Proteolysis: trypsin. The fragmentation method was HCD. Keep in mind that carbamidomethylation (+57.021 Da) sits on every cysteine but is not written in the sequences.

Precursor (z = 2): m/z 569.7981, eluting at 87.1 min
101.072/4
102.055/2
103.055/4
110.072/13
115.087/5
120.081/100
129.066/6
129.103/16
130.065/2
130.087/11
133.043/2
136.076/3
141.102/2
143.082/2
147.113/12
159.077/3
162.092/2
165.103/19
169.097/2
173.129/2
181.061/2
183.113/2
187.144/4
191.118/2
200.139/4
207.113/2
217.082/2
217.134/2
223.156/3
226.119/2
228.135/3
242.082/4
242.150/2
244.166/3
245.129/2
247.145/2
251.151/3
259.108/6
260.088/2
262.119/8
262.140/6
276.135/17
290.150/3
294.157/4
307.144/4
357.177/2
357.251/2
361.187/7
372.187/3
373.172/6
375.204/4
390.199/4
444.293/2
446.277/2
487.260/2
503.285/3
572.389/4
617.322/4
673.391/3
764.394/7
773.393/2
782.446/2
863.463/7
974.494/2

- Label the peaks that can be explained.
  120.081 -> imm(F), 276.135 -> b2, 129.103 -> y1-18, 147.113 -> y1, 130.087 -> y1-17, 262.119 -> int(FN), 863.463 -> y7, 764.394 -> y6, 361.187 -> int(VFN), 259.108 -> b2-17, 262.140 -> y2, 373.172 -> y3-17, 375.204 -> b3, 390.199 -> y3, 200.139 -> int(QV-28), 617.322 -> y5, 101.072 -> imm(Q), 228.135 -> int(QV), 503.285 -> y4, 372.187 -> y3-18, 247.145 -> int(VF), 242.150 -> int(IQ), 974.494 -> y8-17, 357.177 -> int(IQD), 487.260 -> y8-18(2+)

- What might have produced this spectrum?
  FQVFNIQDK - near certain

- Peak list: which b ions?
  b2 and b3.

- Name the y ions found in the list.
  y1, y2, y3, y4, y5, y6 and y7.